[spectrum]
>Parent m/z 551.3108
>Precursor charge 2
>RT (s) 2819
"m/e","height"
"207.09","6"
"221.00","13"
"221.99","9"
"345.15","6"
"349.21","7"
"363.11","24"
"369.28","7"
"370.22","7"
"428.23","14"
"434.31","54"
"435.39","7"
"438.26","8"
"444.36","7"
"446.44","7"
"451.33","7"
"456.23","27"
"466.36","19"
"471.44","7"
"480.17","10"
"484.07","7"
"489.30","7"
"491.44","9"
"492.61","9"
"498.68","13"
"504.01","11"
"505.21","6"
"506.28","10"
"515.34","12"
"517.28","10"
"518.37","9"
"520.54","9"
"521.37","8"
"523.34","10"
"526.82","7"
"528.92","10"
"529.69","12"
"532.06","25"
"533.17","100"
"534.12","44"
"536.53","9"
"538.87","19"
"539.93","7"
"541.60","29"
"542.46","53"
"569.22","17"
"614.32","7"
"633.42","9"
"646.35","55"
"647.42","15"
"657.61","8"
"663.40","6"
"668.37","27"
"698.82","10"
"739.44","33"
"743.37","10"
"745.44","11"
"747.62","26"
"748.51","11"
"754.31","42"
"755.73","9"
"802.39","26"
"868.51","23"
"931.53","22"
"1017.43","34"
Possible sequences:
- GLEGVLVAESK - 99%
Modifications: none
Chemical formula: C48H84N12O17
Calculated monoisotopic mass: 1100.6077 Da
Precursor mass error: -0.6 ppm
Bond coverage: 8 of 10
Organism: Haloferax volcanii
What each peak is: y3 (363.11), y4 (434.31), y5 (533.17), y6 (646.35), y7 (745.44), y8 (802.39), y9 (931.53), y9++ (466.36), b5 (456.23), b6 (569.22), b7 (668.37), b8 (739.44), b9 (868.51), y3-H2O (345.15), b5-H2O (438.26), a5 (428.23), p-H2O++ (542.46), y4 iso1 (435.39), y5 iso1 (534.12), y6 iso1 (647.42)

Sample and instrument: The sample under study is from Haloferax volcanii. Conditions of this sample: strain: H66; genotype: wild type; material: cells; extract: cytosolic fraction; medium: Hv-Ca medium with uracil; time: exponential phase (OD650 0.6-0.74). Enzymatic digestion was performed using trypsin. Instrument: LTQ Orbitrap Velos; fragmentation: CID. Expect fragment mass errors of up to 0.5 m/z.